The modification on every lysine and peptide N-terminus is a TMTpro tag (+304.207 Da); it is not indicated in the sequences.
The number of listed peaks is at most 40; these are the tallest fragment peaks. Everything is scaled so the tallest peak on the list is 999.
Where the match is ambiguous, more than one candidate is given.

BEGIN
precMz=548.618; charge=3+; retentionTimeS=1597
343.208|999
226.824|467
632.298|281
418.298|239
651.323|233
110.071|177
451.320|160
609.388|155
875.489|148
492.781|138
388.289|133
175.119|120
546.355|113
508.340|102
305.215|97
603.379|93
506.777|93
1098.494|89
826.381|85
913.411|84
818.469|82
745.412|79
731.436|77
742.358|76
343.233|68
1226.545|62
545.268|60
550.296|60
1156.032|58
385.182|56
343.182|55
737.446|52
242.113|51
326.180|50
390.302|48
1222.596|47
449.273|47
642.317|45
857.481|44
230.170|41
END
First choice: IQGQSGHSSDPAR
How sure: very strong, 99%
Elemental formula: C61[13C]7H111N21[15N]2O24
Theoretical neutral mass: 1642.8348 Da
Ions assigned: 110.071 is immonium H, 175.119 is y1, 305.215 is whole tag, 326.180 is y3-NH3, 343.208 is y3, 385.182 is y7²⁺, 390.302 is a1, 418.298 is b1, 506.777 is b7²⁺, 545.268 is y5, 546.355 is b2, 550.296 is b8²⁺, 603.379 is b3, 632.298 is y6, 642.317 is b10-H2O²⁺, 651.323 is b10²⁺, 731.436 is b4, 818.469 is b5, 826.381 is y8, 857.481 is b6-H2O, 875.489 is b6, 913.411 is y9, 1098.494 is y11, 1226.545 is y12

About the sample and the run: Digestion was done with trypsin. Acquired on Orbitrap Fusion Lumos.